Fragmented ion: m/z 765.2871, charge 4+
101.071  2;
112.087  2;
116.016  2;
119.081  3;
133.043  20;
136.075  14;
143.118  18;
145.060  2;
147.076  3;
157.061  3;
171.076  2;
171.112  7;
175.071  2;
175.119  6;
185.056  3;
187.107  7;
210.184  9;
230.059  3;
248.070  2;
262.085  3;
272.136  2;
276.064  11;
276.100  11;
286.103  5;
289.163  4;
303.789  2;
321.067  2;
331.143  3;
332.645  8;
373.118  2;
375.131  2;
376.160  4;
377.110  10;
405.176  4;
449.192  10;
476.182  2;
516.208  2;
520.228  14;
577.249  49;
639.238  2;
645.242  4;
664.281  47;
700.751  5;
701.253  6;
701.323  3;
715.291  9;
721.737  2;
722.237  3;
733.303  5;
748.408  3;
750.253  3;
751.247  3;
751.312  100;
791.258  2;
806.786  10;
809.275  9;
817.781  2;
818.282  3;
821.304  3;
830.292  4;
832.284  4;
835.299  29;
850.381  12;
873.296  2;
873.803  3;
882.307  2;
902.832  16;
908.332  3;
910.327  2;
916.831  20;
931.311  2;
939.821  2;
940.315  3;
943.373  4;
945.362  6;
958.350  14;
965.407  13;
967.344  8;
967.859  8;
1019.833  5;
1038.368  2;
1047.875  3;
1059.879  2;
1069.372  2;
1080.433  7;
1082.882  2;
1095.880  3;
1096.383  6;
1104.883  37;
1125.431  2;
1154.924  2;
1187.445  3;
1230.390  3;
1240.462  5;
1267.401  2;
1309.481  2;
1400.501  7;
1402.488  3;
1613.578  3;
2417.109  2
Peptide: AVC[Carbamidomethyl]C[Carbamidomethyl]SDHIHC[Carbamidomethyl]C[Carbamidomethyl]PN[Deamidated]GYTC[Carbamidomethyl]DVSSGAC[Carbamidomethyl]NR
Est. probability: 95%
Modified residues: carbamidomethylation on C3, carbamidomethylation on C4, carbamidomethylation on C10, carbamidomethylation on C11, deamidation on N13, carbamidomethylation on C17 and carbamidomethylation on C24 | Molecular formula: C117H180N40O45S6 | Error: -5.1 ppm | Matched intensity: 75% | Bonds covered: 20 of 25 | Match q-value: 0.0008 | Order not shown by the fragments: A1-V2, C4-H7, P12-N13
Interpreted peaks: y1 (175.12) | y2 (289.16) | y3 (449.19) | y4 (520.23) | y5 (577.25) | y6 (664.28) | y6++ (332.65) | y7 (751.31) | y7++ (376.16) | y8 (850.38) | y9 (965.41) | y10 (1125.43) | b2 (171.11) | b3 (331.14) | b7 (830.29) | b8 (943.37) | b9 (1080.43) | b10 (1240.46) | b11 (1400.50) | b11++ (700.75) | b13++ (806.79) | b14++ (835.30) | b15++ (916.83) | b16+++ (645.24) | b18++ (1104.88) | y2-NH3 (272.14) | y7-H2O (733.30) | b16-H2O++ (958.35) | b17-H2O++ (1038.37) | b18-H2O++ (1095.88) | a2 (143.12) | int SG (145.06) | int SS-CO (147.08) | int SS-H2O (157.06) | int SS (175.07) | int VS (187.11) | int C[Carbamidomethyl]S-H2O (230.06) | int C[Carbamidomethyl]S (248.07) | int TC[Carbamidomethyl] (262.09) | int C[Carbamidomethyl]D (276.06) | int C[Carbamidomethyl]C[Carbamidomethyl] (321.07) | int C[Carbamidomethyl]PN[Deamidated] (373.12) | int C[Carbamidomethyl]DV (375.13) | int TC[Carbamidomethyl]D (377.11) | int TC[Carbamidomethyl]DV (476.18) | Imm-R-NH3 (112.09) | Imm-C(cam) (133.04) | Imm-Y (136.08) | b11++ M+1 (701.25) | b18-H2O++ M+1 (1096.38)

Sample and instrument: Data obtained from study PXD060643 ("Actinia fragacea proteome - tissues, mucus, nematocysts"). Source species: Actinia fragacea. Sample conditions: extract: SDT buffer protein extract, trypsin digest. Peptides were produced with trypsin as the protease. The instrument in this experiment was Q Exactive HF; ions were fragmented by HCD.